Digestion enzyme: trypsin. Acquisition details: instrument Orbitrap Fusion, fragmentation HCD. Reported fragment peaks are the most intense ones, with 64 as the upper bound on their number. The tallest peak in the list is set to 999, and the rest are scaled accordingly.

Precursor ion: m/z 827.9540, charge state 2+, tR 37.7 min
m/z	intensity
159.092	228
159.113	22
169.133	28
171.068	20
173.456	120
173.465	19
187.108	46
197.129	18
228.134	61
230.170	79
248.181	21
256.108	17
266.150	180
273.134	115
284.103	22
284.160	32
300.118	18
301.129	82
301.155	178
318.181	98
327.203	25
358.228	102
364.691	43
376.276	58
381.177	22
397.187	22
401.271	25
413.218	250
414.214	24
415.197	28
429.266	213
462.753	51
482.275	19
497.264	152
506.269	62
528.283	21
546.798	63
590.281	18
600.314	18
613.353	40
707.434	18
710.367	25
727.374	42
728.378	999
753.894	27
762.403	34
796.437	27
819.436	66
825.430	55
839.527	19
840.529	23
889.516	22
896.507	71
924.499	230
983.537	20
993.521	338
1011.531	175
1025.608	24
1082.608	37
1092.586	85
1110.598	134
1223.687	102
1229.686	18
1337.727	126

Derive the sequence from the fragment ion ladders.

Precursor record: m/z 827.9540 | charge 2+ | neutral mass 1653.893 Da.

b ions, from the N-terminus, starting at a proton (1.007):
b1 358.228: +357.221 = Q with the terminal +229.16
b2 429.266: +71.038 = A
b4 613.353: +184.087 = a gap, perhaps P + S
b5 728.378: +115.025 = D
b6 825.430: +97.052 = P
b7 924.499: +99.069 = V
b8 1011.531: +87.032 = S
b9 1110.598: +99.067 = V
b10 1223.687: +113.089 = L/I
b11 1337.727: +114.040 = N
What is left from the last b ion to MH+ less water: 299.16 = a gap, perhaps L/I + W

These steps get as far as (+229.16)-QA[gap 184.087]DPVSVLN[gap 299.16], leaving the gaps open. Read L as L or I.

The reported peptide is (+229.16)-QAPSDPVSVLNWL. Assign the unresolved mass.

Gap 184.087 -> PS (184.085)
Gap 299.16 -> WL (299.163)
The peptide's calculated mass is 1653.893 Da.

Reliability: 0.99
Annotation: 728.378: b5 | 993.521: b8-H2O | 924.499: b7 | 159.092: imm. W | 429.266: b2 | 266.150: int(PVS-H2O) | 1011.531: b8 | 1110.598: b9 | 1337.727: b11 | 273.134: int(NW-CO) | 358.228: b1 | 1223.687: b10 | 318.181: y2 | 1092.586: b9-H2O | 301.129: int(NW) | 230.170: cleaved tag | 896.507: a7 | 819.436: parent-NH3++ | 228.134: int(LN) | 825.430: b6 | 187.108: int(VS) | 613.353: b4 | 1082.608: a9 | 284.160: int(PVS) | 169.133: int(PV-CO) | 415.197: y3-NH3 | 401.271: a2 | 710.367: b5-H2O | 327.203: int(VLN) | 414.214: y3-H2O | 159.113: int(VS-CO) | 528.283: y4-NH3 | 983.537: a8 | 197.129: int(PV) | 300.118: int(PSD)